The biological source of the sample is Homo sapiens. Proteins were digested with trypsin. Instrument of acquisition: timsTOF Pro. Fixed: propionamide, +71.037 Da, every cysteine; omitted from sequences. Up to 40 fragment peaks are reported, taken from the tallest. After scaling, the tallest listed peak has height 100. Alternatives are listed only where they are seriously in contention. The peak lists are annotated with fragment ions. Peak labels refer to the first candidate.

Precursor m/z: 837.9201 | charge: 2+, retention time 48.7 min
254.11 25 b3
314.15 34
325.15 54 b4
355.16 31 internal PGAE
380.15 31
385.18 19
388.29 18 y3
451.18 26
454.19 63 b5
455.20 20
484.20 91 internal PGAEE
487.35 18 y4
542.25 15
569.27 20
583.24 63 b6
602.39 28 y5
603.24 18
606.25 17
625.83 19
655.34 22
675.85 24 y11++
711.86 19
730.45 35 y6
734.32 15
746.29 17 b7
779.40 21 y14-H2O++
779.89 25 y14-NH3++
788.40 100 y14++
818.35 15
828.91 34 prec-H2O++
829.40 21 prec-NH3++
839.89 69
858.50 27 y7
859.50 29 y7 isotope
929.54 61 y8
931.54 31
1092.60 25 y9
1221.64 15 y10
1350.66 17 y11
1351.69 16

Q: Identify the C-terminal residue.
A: Lysine, written K.

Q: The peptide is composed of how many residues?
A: The peptide is 15 residues long.

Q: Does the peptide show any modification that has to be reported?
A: Yes: formylation on the N-terminus.

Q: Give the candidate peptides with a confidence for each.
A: (+27.99)-APGAEEYAQQDVLKK
Assignment confidence: 90%

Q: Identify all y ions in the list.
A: y3, y4, y5, y6, y7, y8, y9, y10, y11 and y14.

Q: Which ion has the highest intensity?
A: At m/z 788.40 the ion is y14++, which denotes the last 14 residues (PGAEEYAQQDVLKK), charge 2+.

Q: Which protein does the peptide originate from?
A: 2',3'-cyclic-nucleotide 3'-phosphodiesterase (CNP, P09543), residues 262 to 276.

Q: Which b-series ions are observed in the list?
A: b3, b4, b5, b6 and b7.